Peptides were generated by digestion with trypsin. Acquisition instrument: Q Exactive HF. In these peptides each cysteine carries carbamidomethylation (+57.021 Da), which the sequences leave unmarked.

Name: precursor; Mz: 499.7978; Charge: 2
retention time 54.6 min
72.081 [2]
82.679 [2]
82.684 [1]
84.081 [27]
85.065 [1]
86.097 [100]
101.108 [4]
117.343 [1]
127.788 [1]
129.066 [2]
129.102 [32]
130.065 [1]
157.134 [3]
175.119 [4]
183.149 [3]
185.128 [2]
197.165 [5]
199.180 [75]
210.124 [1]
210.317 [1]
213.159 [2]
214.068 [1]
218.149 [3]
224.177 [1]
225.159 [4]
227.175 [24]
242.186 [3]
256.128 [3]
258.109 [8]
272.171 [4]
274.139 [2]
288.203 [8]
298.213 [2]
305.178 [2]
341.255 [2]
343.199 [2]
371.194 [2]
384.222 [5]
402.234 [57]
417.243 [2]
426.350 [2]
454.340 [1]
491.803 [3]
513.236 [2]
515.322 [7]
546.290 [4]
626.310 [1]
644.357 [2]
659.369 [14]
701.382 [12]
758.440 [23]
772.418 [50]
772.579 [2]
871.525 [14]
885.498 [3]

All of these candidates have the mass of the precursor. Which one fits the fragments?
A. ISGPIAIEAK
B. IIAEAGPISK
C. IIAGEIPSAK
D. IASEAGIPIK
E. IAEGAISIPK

C, sequence IIAGEIPSAK.

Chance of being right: 99%
Peak assignments: imm. L/I at 86.097, a2 at 199.180, y4 at 402.234, y8 at 772.418, y1-H2O at 129.102, imm. K-NH3 at 84.081, b2 at 227.175, y7 at 701.382, internal-AGE at 258.109, y5 at 515.322, y4-H2O at 384.222, imm. K at 101.108, internal-PSA at 256.128, y9 at 885.498, internal-IA-CO at 157.134, y2 at 218.149, internal-IAGE at 371.194, internal-IA at 185.128, y6 at 644.357, internal-AG at 129.066, b3 at 298.213, y3 at 305.178
Likely co-fragmented peptide: KLVLEEIR [z=2] - y1 at 175.119, b2 at 242.186, y2 at 288.203, b3 at 341.255, y3 at 417.243, b4 at 454.340, y4 at 546.290, y5 at 659.369, y6 at 758.440, y7 at 871.525